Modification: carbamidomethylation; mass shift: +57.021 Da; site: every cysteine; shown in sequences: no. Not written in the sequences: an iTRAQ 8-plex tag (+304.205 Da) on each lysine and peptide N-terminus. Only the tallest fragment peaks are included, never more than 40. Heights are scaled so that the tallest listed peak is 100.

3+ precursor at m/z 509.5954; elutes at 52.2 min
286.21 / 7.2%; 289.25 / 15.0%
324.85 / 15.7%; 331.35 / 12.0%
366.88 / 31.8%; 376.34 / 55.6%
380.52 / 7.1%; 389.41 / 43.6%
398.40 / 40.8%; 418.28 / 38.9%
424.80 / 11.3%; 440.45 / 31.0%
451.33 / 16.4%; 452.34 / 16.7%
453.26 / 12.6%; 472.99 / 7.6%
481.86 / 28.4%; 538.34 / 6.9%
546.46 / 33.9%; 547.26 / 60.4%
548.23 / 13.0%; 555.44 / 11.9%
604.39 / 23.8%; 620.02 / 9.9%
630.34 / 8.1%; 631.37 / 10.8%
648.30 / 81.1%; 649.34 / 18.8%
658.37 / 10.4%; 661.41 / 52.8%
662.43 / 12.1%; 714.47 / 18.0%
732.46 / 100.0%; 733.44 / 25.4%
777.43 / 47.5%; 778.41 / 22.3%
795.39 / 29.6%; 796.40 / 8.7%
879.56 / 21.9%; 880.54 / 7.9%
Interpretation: ALDGAFTEENR (secure)
Mods: only the fixed ones
Formula: C58[13C]7H103N18[15N]O23
Theoretical neutral mass: 1525.7679 Da
Explained intensity: 80%
Bond coverage: 8 of 10
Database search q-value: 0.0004
Precursor neutral mass: 1525.764 Da
Annotation:
ion	m/z
y2	289.25
y5 2+	324.85
b4 2+	331.35
b5 2+	366.88
b1	376.34
y6 2+	398.40
y3	418.28
y7-H2O 2+	424.80
b6 2+	440.45
b7-H2O 2+	481.86
b8-H2O 2+	546.46
y4	547.26
y4 13C	548.23
b8 2+	555.44
b3	604.39
b9 2+	620.02
y5-H2O	630.34
y5	648.30
y5 13C	649.34
b4	661.41
b4 13C	662.43
b5-H2O	714.47
b5	732.46
b5 13C	733.44
y6	795.39
y6 13C	796.40
b6	879.56
b6 13C	880.54

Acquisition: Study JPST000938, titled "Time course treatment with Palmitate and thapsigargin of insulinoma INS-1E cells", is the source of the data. The sample material stems from Rattus rattus. Conditions of this sample: material: INS-1E insulinoma cells; strain: INS-1E. The proteins were cleaved with trypsin. Instrument: LTQ Orbitrap Velos (fragmentation by CID). Fragment tolerance: 0.5 m/z.